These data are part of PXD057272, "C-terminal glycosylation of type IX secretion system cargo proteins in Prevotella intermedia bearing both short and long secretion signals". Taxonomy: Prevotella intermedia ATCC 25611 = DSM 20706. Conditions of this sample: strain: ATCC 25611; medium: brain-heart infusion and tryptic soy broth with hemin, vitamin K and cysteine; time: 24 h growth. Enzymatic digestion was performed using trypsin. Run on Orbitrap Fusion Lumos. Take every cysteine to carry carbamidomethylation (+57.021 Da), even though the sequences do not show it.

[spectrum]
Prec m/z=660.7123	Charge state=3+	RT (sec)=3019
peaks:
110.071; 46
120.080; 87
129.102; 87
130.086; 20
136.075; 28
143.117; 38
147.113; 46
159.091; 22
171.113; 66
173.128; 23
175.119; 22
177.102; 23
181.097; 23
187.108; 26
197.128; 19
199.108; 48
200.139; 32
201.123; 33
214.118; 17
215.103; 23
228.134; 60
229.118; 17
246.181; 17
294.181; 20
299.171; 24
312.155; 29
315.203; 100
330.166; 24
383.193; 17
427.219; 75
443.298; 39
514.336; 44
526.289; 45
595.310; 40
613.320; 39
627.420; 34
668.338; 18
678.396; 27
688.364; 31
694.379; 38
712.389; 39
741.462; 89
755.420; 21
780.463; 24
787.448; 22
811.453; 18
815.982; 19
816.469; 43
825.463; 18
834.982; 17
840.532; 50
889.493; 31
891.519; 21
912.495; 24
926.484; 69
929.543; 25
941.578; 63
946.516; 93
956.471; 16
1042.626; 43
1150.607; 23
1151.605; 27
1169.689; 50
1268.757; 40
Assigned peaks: [(147.11, "y(1)"), (315.20, "y(3)"), (443.30, "y(4)"), (514.34, "y(5)"), (627.42, "y(6)"), (741.46, "y(7)"), (840.53, "y(8)"), (941.58, "y(9)"), (1169.69, "y(11)"), (1268.76, "y(12)"), (834.98, "y(16)^2"), (891.52, "y(17)^2"), (199.11, "b(2)"), (427.22, "b(4)"), (526.29, "b(5)"), (613.32, "b(6)"), (712.39, "b(7)"), (811.45, "b(8)"), (926.48, "b(9)"), (129.10, "y(1)-18"), (130.09, "y(1)-17"), (200.14, "y(2)-18"), (201.12, "y(2)-17"), (181.10, "b(2)-18"), (294.18, "b(3)-18"), (595.31, "b(6)-18"), (694.38, "b(7)-18"), (171.11, "a(2)"), (187.11, "internal-VS"), (214.12, "internal-VN"), (215.10, "internal-DV"), (228.13, "internal-NL"), (229.12, "internal-LD"), (299.17, "internal-NLA"), (312.16, "internal-TLD-18"), (330.17, "internal-TLD")]
Call: PTLDVSVVDLTVNLAKPAK (confidence 0.90)
Molecular formula: C89H154N22O28; Theoretical neutral mass: 1979.1303 Da; Precursor mass error: -7.7 ppm; Matched intensity: 64%; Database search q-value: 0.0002; Order not fixed by the main ion series: P1-T2, P17-A18